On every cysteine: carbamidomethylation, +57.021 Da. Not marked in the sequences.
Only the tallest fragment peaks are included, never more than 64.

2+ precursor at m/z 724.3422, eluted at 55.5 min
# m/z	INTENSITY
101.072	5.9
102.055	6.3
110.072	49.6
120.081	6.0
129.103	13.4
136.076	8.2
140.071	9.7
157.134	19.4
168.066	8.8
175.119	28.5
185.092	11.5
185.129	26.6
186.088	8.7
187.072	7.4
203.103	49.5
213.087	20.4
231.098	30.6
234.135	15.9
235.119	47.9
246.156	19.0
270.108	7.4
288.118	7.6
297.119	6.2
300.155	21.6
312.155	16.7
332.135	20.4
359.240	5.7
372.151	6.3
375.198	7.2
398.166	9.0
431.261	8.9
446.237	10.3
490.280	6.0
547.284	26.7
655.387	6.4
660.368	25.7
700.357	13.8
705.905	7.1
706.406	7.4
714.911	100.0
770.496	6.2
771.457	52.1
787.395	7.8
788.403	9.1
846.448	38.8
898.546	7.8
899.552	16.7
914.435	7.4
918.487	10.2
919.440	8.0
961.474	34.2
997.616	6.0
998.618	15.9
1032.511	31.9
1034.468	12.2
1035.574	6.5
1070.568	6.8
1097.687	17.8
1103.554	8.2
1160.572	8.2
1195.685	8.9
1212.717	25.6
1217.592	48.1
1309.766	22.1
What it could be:
#1 TEGGAADWLTAEAR	0.99
PTMs: none
Theoretical neutral mass: 1446.6739 Da
Share of listed intensity explained: 38%
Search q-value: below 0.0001
Protein: TonB-dependent receptor (MXAN_0518, Q1DEY6)
Position in protein: 627-640
Organism: Myxococcus xanthus
Precursor neutral mass: 1446.670 Da
Order not fixed by the main ion series: T1-E2
Peaks accounted for:
E immonium 102.06
y1 175.12
GGA internal 186.09
a2 203.10
b2-H2O 213.09
b2 231.10
y2 246.16
b3-H2O 270.11
b3 288.12
y3 375.20
b5-H2O 398.17
y4 446.24
y5 547.28
y6 660.37
y7 846.45
y8 961.47
y9 1032.51
y10 1103.55
y11 1160.57
y12 1217.59

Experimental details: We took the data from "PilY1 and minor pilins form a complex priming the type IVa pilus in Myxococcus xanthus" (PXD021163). The sample under study is from Myxococcus xanthus DK 1622. The enzyme used for digestion was trypsin. Acquired on Q Exactive.